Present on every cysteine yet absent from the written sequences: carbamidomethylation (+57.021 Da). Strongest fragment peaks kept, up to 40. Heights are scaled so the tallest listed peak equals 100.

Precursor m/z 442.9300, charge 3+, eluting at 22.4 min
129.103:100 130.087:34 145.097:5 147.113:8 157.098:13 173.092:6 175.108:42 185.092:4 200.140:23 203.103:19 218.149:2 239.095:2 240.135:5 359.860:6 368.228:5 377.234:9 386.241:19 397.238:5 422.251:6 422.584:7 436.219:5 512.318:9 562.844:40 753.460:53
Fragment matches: 129.103 y(1)-H2O+; 130.087 y(1)-NH3+; 145.097 y(3)++; 147.113 y(1)+; 173.092 TA internal; 175.108 a(2)+; 185.092 b(2)-H2O+; 200.140 y(2)-H2O+; 203.103 b(2)+; 218.149 y(2)+; 240.135 PAA internal; 368.228 y(4)-H2O+; 377.234 y(8)++; 386.241 y(4)+; 512.318 y(11)++; 562.844 y(12)++; 753.460 y(8)+
Top candidate: TTTAAKPAAKPAAK
Assignment confidence: 0.99
Could also be: none found
Modified residues: none; Mass error: +1.1 ppm; Bonds covered: 7 of 13; Neutral mass: 1325.768 Da; Order not shown by the fragments: A4-K6, P7-K10

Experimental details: Organism(s): Pseudomonas putida KT2440. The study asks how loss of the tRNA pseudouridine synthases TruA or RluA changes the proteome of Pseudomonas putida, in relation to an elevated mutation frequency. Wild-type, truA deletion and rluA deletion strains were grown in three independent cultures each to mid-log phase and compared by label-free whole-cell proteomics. Sample details: strain: PaW85 (KT2440 isogenic); material: whole cells; genotype: truA deletion; medium: M9 glucose + casamino acids; time: mid-log phase. Protease for the digest: trypsin. Acquisition was done on LTQ Orbitrap XL.